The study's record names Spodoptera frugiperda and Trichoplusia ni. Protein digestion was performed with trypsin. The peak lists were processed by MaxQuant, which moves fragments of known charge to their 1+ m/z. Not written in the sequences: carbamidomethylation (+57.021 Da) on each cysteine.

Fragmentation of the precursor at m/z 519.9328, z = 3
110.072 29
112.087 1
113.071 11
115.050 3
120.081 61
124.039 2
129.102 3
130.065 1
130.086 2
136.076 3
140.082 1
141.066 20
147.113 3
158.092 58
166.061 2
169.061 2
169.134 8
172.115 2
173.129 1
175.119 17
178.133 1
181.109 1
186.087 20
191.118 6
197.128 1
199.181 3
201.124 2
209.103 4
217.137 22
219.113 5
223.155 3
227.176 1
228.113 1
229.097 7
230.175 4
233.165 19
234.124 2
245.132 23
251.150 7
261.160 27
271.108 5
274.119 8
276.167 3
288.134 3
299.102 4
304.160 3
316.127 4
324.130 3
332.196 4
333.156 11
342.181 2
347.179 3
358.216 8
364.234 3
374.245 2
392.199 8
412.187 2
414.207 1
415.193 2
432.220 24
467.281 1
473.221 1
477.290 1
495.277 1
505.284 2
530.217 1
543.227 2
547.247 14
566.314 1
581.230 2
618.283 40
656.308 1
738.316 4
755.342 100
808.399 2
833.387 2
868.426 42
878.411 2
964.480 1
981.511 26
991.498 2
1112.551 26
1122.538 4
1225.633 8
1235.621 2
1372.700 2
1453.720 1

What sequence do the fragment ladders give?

Charge 3+ and m/z 519.9328 put the neutral mass of the precursor at 1556.777 Da.

y series, reading in from the C-terminus, initial value water plus a proton (19.018):
y1 175.119: +156.101 = R
y2 304.160: +129.041 = E
y3 432.220: +128.060 = Q
y4 547.247: +115.027 = D
y5 618.283: +71.036 = A
y6 755.342: +137.059 = H
y7 868.426: +113.084 = L/I
y8 981.511: +113.085 = L/I
y9 1112.551: +131.040 = M
y10 1225.633: +113.082 = L/I
y11 1372.700: +147.067 = F
Last y -> MH+ (whole peptide): 185.08 = tentatively A + N, or G + Q, order unknown

Reading the b ions from the N-terminus, with a proton (1.007) as the start:
b2 186.087: +185.080 = tentatively A + N, or G + Q, order unknown
b3 333.156: +147.069 = F

These steps get as far as <gap 185.080>FLMLLHADQER, leaving the gaps open. L is written for L/I.

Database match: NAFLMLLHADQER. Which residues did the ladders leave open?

NA accounts for the 185.080 gap (calc. 185.080).
Its calculated mass is 1556.777 Da, and the precursor gives 1556.777.

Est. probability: 99%
Fragment matches:
- immonium H, 110.07
- immonium R-NH3, 112.09
- immonium F, 120.08
- a2, 158.09
- b2-NH3, 169.06
- y1, 175.12
- int HA-CO, 181.11
- b2, 186.09
- int AF-CO, 191.12
- int LL-CO, 199.18
- int HA, 209.10
- int LM-CO, 217.14
- int AF, 219.11
- int LH-CO, 223.16
- int LL, 227.18
- int FL-CO, 233.17
- int LM, 245.13
- int LH, 251.15
- int FL, 261.16
- y2, 304.16
- b3-NH3, 316.13
- int HAD, 324.13
- int AFL, 332.20
- b3, 333.16
- int LML, 358.22
- int LLH, 364.23
- int FLM, 392.20
- y3-H2O, 414.21
- y3-NH3, 415.19
- y3, 432.22
- int MLLH, 495.28
- int FLML, 505.28
- y4-NH3, 530.22
- y4, 547.25
- y5, 618.28
- y6-NH3, 738.32
- y6, 755.34
- y7, 868.43
- y8-NH3, 964.48
- y8, 981.51
- y9, 1112.55
- y10, 1225.63
- y11, 1372.70